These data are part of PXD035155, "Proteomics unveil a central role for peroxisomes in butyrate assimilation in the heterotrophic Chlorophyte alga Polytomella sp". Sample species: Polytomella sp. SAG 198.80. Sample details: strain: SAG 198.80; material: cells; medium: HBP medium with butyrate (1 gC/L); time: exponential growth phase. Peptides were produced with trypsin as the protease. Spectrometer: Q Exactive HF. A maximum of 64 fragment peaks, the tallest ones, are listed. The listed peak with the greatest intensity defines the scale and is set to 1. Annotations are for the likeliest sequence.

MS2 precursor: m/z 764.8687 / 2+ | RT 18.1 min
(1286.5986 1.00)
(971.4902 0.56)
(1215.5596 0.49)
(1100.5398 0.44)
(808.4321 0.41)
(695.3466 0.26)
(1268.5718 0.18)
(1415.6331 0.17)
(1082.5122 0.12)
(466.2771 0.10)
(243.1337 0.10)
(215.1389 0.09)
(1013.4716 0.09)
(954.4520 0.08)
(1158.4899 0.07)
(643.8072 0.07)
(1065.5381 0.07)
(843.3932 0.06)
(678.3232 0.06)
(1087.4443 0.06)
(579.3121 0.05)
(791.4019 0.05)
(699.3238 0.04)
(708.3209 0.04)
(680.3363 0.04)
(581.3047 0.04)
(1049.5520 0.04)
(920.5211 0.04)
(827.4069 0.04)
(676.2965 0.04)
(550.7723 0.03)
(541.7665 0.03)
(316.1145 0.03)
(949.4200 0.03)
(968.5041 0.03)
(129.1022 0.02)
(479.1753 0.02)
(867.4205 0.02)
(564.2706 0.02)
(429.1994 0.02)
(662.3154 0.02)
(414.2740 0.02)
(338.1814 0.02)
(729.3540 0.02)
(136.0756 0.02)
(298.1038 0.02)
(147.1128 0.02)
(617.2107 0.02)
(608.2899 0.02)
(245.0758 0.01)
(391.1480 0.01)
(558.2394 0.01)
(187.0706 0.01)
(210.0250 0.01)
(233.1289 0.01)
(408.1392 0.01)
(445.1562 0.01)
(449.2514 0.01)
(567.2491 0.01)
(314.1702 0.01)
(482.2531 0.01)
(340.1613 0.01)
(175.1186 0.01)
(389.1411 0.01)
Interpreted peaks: 147.11 = y1+ +K | 466.28 = y3+ +RY | 581.30 = y4+ +D | 695.35 = y5+ +N | 808.43 = y6+ +L | 971.49 = y7+ +Y | 1100.54 = y8+ +E | 550.77 = y8++ | 1215.56 = y9+ +D | 608.29 = y9++ | 1286.60 = y10+ +A | 643.81 = y10++ | 1415.63 = y11+ +E | 708.32 = y11++ | 243.13 = b2+ +LE | 314.17 = b3+ +A | 429.20 = b4+ +D | 558.24 = b5+ +E | 129.10 = y1-H2O+ | 449.25 = y3-NH3+ | 564.27 = y4-NH3+ | 678.32 = y5-NH3+ | 791.40 = y6-NH3+ | 1082.51 = y8-H2O+ | 541.77 = y8-H2O++ | 699.32 = y11-H2O++ | 215.14 = a2+ | 187.07 = AD internal | 245.08 = DE internal | 298.10 = EAD-H2O internal | 316.11 = EAD internal | 408.14 = DEY internal | 445.16 = EADE internal | 479.18 = ADEY internal | 136.08 = imm Y
Ranked matches:
#1 LEADEYLNDRYK, probability 99%
Mods: none | Bonds covered: 10 of 11 | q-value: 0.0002 | From protein: Aconitase/3-isopropylmalate dehydratase large subunit alpha/beta/alpha domain-containing protein (PPAR00522_LOCUS18567, A0A7S0YPD5) | Neutral mass: 1527.723 Da | Order not fixed by the main ion series: R10-Y11